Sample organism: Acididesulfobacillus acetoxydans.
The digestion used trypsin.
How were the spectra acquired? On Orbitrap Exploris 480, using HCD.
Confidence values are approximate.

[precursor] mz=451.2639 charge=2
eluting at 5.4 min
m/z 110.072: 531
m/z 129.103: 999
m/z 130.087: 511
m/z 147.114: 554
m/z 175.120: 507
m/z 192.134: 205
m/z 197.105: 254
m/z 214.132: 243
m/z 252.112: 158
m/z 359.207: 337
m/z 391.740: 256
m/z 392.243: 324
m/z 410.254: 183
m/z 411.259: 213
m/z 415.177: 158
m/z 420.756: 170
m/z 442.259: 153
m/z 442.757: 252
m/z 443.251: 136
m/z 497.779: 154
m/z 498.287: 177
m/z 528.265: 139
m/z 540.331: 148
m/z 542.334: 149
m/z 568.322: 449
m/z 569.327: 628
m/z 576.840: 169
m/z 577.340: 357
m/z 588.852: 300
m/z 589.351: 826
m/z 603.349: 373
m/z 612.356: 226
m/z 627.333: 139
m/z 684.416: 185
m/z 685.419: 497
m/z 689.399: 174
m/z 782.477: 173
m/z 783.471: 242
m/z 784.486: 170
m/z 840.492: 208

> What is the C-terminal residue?
Lysine (K)

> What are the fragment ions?
147.114	y1
252.112	b2
415.177	b3
528.265	b4
627.333	b5
129.103	y1-H2O
130.087	y1-NH3
442.757	parent-NH3++
110.072	imm(H)

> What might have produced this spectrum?
  HNYLVKK	0.90

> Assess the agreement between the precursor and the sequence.
Calculation gives m/z 451.2663, hence an error of -5.4 ppm.